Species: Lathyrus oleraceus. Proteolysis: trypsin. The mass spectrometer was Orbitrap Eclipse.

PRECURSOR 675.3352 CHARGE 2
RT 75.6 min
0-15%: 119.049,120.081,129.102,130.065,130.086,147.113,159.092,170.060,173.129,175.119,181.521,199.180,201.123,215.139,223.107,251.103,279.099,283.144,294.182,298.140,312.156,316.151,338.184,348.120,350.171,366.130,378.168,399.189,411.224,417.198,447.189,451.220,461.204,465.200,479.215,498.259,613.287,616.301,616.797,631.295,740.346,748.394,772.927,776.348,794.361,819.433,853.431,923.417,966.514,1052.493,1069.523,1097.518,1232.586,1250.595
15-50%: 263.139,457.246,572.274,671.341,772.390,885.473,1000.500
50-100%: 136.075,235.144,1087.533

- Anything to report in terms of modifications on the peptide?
  No.

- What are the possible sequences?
  VYSDLTVDYFK (high, 99%)

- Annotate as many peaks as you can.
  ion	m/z
y9	1087.533
a2	235.144
imm(Y)	136.075
y6	772.390
y4	572.274
y8	1000.500
b2	263.139
y7	885.473
y3	457.246
y5	671.341
y10	1250.595
y2	294.182
internal-SDL	316.151
y1-18	129.102
internal-YSD	366.130
y1	147.113
y9-18	1069.523
internal-YS	251.103
internal-SDLT	417.198
imm(F)	120.081
internal-YSDL	479.215
b3	350.171
b4	465.200
y10-18^2+	616.797
internal-YSD-18	348.120
y1-17	130.086
internal-TV	201.123
internal-YS-28	223.107
y10-18	1232.586
internal-TV-28	173.129
internal-DY	279.099
b4-18	447.189
internal-VDY	378.168
internal-LT	215.139
internal-SDL-18	298.140